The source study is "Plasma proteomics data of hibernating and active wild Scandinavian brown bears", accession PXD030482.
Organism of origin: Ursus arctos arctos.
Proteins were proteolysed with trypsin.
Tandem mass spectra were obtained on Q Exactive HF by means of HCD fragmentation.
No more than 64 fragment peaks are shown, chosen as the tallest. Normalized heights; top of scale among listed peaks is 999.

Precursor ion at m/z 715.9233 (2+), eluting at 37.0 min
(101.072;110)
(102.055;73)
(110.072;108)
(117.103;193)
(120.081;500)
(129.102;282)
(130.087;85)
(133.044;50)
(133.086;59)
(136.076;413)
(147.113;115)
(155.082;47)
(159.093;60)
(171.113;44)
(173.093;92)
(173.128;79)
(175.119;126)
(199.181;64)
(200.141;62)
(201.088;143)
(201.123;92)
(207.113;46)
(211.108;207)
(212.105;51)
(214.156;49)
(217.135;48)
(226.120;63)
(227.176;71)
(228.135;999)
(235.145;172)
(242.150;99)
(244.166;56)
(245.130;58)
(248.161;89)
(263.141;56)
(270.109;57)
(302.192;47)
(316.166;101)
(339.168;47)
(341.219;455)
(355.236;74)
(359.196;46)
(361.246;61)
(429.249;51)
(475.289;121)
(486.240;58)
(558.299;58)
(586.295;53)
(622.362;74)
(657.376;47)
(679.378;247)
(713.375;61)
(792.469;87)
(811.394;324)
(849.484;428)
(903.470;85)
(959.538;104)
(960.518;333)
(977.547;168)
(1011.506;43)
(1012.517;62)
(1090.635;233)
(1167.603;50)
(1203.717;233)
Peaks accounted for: 101.07 Q immonium, 120.08 F immonium, 129.10 y1-H2O, 130.09 y1-NH3, 147.11 y1, 171.11 internal GL, 199.18 internal LL-CO, 200.14 a2, 211.11 b2-NH3, 214.16 internal QL-CO, 227.18 internal LL, 228.14 b2, 242.15 internal QL, 248.16 y2, 341.22 b3, 355.24 internal QLL, 361.25 y3, 475.29 y4, 622.36 y5, 679.38 y6, 792.47 y7, 849.48 y8, 959.54 y9-H2O, 960.52 y9-NH3, 977.55 y9, 1090.64 y10, 1203.72 y11
Possible peptides: {"VQLLQGLGFNLTK": "99%"}
Modifications: none
Calculated monoisotopic mass: 1429.8293 Da
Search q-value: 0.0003